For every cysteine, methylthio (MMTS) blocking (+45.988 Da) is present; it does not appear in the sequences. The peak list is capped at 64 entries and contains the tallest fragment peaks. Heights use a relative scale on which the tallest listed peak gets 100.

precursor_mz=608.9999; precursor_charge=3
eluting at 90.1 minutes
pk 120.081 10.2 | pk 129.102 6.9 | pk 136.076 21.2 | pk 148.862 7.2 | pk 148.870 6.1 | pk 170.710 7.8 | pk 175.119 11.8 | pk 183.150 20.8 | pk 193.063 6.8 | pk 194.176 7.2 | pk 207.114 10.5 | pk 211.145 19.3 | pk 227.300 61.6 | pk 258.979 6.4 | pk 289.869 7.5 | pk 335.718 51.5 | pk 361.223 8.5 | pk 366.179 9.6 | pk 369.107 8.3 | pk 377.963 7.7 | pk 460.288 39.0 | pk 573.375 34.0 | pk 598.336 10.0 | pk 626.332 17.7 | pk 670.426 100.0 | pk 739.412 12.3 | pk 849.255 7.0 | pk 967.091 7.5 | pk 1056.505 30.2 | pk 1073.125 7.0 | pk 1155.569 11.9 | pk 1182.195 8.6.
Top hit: FIDHILSDDVPLVVSR - 99%
Mods: none | Chemical formula: C83H133N21O25 | Mass error: -0.2 ppm | Matched intensity: 66% | Cleavages seen: 8 of 15 | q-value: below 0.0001 | Observed mass: 1823.978 Da | Order taken from the database: F1-I5, S7-D9, V14-S15
Ion assignments: y1 at 175.119, y3 at 361.223, y4 at 460.288, y5 at 573.375, y6 at 670.426, y6^2+ at 335.718, b5 at 626.332, b6 at 739.412, b9 at 1056.505, b10 at 1155.569, a5 at 598.336, int PL-CO at 183.150, int PL at 211.145, int IDH at 366.179, F immonium at 120.081

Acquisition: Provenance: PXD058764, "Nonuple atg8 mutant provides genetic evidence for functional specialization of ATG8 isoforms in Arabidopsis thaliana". The sample was taken from Arabidopsis thaliana. Recorded for this sample: strain: Col-0; material: seedlings, 7-day-old; extract: streptavidin pull-down of biotinylated proteins, on-bead trypsin digest. Digestion of the proteins employed trypsin. Acquired on Orbitrap Exploris 480 with HCD.